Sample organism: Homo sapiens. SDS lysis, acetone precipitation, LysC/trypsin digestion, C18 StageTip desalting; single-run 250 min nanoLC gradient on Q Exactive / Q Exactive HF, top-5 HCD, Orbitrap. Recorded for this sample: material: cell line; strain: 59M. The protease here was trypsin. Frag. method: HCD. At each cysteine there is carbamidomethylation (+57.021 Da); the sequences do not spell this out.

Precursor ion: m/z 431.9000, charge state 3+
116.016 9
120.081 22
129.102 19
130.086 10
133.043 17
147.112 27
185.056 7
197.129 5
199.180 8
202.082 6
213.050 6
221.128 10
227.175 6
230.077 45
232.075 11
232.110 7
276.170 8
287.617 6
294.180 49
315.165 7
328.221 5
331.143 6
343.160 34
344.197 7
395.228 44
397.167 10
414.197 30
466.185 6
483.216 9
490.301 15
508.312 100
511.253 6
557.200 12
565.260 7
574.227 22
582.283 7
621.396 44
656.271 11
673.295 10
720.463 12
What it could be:
- DNIACVILTFK - firm, 99%
Chemical formula: C58H96N14O17S
Bond coverage: 9 of 10
Residues whose order the peaks leave open: D1-N2
Peak assignments:
147.112 y1
294.180 y2
395.228 y3
508.312 y4
621.396 y5
720.463 y6
230.077 b2
343.160 b3
414.197 b4
574.227 b5
673.295 b6
129.102 y1-H2O
130.086 y1-NH3
276.170 y2-H2O
490.301 y4-H2O
213.050 b2-NH3
397.167 b4-NH3
557.200 b5-NH3
656.271 b6-NH3
202.082 a2
315.165 a3
199.180 internal IL-CO
227.175 internal IL
232.075 internal AC
328.221 internal ILT
331.143 internal ACV
120.081 Imm-F
133.043 Imm-C(cam)